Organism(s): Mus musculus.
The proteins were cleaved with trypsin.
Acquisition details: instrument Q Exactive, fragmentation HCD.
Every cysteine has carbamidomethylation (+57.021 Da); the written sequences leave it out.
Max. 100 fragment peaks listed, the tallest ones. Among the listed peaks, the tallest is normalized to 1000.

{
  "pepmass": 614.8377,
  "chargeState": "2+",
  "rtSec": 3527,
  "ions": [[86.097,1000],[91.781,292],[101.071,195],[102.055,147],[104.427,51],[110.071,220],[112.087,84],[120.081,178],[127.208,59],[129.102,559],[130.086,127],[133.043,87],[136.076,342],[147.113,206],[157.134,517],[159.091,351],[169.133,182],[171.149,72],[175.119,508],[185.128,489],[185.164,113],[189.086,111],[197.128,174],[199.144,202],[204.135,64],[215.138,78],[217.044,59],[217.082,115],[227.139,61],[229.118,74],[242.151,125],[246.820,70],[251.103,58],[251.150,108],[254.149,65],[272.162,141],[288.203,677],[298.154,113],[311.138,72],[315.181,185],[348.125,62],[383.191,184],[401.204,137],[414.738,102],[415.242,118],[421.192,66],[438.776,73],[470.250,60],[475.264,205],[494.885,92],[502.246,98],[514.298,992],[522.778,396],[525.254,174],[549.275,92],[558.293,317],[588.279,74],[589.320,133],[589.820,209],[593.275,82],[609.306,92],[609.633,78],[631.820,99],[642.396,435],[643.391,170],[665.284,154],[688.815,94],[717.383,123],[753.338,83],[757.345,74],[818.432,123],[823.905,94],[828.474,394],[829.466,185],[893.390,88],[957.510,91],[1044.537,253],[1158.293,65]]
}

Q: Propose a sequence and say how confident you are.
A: LASEWKPEIR
ID confidence: 99%

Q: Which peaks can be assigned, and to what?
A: {"86.10": "imm. L/I", "102.06": "imm. E", "112.09": "imm. R-NH3", "157.13": "a2", "159.09": "imm. W", "175.12": "y1", "185.13": "b2", "189.09": "int SE-CO", "217.08": "int SE", "254.15": "b3-H2O", "272.16": "b3", "288.20": "y2", "315.18": "int WK", "383.19": "b4-H2O", "401.20": "b4", "414.74": "y6^2+", "470.25": "y7-H2O^2+", "514.30": "y4", "522.78": "y8^2+", "558.29": "y9^2+", "642.40": "y5", "828.47": "y6", "957.51": "y7", "1044.54": "y8"}